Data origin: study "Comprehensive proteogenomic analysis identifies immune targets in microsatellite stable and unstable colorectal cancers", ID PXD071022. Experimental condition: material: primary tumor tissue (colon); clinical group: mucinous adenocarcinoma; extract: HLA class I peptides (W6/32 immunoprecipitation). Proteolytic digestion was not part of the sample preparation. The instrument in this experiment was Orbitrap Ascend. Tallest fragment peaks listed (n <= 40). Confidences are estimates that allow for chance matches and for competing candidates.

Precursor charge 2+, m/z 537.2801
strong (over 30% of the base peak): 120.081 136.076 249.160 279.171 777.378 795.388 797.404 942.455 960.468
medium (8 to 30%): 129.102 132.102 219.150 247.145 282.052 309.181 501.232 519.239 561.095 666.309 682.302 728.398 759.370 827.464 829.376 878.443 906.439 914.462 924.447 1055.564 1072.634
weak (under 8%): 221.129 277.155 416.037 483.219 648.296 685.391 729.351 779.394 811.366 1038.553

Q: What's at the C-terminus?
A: L/I = leucine or isoleucine.

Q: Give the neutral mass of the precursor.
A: First m/z − 1.00728, then × 2: 1072.546 Da.

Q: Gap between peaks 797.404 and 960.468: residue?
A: The gap amounts to 163.064; the matching residue is tyrosine (Y) at residue mass 163.063.

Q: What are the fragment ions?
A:
y1 +L: 132.102
y2 +F: 279.171
y7: 797.404
y8 +Y: 960.468
b2 +IY: 277.155
b7: 795.388
b8 +F: 942.455
y7-H2O: 779.394
b7-H2O: 777.378
b8-H2O: 924.447
a2: 249.160
a8: 914.462
immonium F: 120.081
immonium Y: 136.076

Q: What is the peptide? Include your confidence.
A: IYKDSSTFL [99%]

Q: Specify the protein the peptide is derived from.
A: N(6)-adenosine-methyltransferase non-catalytic subunit METTL14 (METTL14, Q9HCE5), residues 99 to 107.

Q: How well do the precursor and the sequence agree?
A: Calculated m/z 537.2793 implies an error of +1.5 ppm.

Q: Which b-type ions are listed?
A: b2, b7 and b8.

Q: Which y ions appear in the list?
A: y1, y2, y7 and y8.